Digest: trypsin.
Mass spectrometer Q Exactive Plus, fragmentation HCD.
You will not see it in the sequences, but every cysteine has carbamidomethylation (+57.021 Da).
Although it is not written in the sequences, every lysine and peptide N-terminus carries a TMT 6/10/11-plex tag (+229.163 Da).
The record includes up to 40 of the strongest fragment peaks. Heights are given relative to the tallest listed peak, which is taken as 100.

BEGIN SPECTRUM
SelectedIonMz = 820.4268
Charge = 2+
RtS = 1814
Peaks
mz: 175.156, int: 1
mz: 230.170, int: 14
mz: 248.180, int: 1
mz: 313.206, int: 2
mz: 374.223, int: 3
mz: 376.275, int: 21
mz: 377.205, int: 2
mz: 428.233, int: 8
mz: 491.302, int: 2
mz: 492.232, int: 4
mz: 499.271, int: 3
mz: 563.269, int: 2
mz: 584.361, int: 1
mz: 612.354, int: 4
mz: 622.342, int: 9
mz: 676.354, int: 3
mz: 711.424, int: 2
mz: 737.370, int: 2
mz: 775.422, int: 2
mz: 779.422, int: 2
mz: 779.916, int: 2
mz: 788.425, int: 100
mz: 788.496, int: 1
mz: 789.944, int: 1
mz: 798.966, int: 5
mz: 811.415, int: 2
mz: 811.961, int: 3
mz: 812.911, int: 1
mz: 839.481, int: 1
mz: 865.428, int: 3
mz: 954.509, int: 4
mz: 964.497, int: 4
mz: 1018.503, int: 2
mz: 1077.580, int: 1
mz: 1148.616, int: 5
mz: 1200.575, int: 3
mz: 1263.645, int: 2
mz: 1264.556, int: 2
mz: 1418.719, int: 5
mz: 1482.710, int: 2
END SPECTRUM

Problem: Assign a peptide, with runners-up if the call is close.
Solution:
1) M[+15.9949]DAIVQDMDK | 99%

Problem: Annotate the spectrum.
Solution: 230.170 whole tag | 376.275 y1 | 377.205 b1 | 428.233 b2-64 | 491.302 y2 | 492.232 b2 | 499.271 b3-64 | 563.269 b3 | 612.354 b4-64 | 622.342 y3 | 676.354 b4 | 711.424 b5-64 | 737.370 y4 | 775.422 b5 | 788.425 parent-64^2+ | 811.415 parent-18^2+ | 839.481 b6-64 | 865.428 y5 | 954.509 b7-64 | 964.497 y6 | 1018.503 b7 | 1077.580 y7 | 1148.616 y8 | 1200.575 b9-64 | 1263.645 y9

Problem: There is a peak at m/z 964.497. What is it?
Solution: The signal at m/z 964.497 corresponds to y6, namely the last 6 residues (VQDMDK), charge 1+.